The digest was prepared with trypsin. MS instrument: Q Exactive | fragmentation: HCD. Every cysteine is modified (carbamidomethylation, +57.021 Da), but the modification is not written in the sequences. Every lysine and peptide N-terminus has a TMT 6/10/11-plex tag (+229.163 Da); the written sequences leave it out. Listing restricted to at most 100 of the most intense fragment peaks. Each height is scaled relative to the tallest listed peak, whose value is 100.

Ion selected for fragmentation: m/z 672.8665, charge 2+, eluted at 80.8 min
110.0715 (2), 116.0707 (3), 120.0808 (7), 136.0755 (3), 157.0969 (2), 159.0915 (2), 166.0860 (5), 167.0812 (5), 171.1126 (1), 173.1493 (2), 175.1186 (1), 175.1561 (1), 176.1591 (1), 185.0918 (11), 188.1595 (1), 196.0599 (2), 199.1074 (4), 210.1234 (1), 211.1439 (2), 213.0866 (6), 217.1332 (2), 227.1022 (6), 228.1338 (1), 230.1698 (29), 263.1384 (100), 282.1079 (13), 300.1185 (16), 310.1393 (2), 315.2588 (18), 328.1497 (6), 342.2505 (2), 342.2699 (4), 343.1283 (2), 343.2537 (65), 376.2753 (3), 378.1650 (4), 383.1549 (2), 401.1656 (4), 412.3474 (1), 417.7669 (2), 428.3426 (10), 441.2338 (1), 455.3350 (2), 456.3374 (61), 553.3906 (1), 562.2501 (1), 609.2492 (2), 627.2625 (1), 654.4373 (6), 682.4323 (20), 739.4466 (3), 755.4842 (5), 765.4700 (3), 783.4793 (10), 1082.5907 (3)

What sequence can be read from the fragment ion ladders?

The precursor appears at m/z 672.8665 with charge 2+; its neutral mass is 1343.718 Da.

y series, reading in from the C-terminus, initial value water plus a proton (19.018):
y1 166.0860: +147.0682 = F
y2 263.1384: +97.0524 = P
y3 378.1650: +115.0266 = D
y5 562.2501: +184.0851 = a gap that could be P + S
Delta mass, final y ion to intact peptide (MH+): 782.48 = residues not identified by this step

b series, reading in from the N-terminus, initial value a proton (1.007):
b1 343.2537: +342.2464 = L/I with the terminal +229.16
b2 456.3374: +113.0837 = L/I
b3 553.3906: +97.0532 = P
b4 682.4323: +129.0417 = E
b5 783.4793: +101.0470 = T
b 1082.5907: +299.1114 = residues not identified by this step
Interval from the last b ion to the full peptide (MH+ less H2O): 244.12 = a gap that could be F + P, or L/I + M

These steps get as far as LLPET[184.0851 Da]DPF, leaving the gaps open. Leu and Ile weigh the same, so both are written L.

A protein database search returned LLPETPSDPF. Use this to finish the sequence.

PS weighs 184.085, for the gap of 184.0851.
The peptide's calculated mass is 1343.718 Da.

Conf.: secure
Matched peaks:
120.0808 F immonium
157.0969 PS-28 internal
166.0860 y1
167.0812 PS-18 internal
171.1126 TP-28 internal
185.0918 PS internal
199.1074 TP internal
211.1439 LP internal
213.0866 DP internal
227.1022 PE internal
230.1698 intact tag
263.1384 y2
282.1079 PSD-18 internal
300.1185 PSD internal
310.1393 PET-18 internal
315.2588 a1
328.1497 PET internal
343.2537 b1
378.1650 y3
401.1656 TPSD internal
428.3426 a2
441.2338 LPET internal
456.3374 b2
553.3906 b3
562.2501 y5
627.2625 PETPSD internal
654.4373 a4
682.4323 b4
755.4842 a5
765.4700 b5-18
783.4793 b5
1082.5907 b8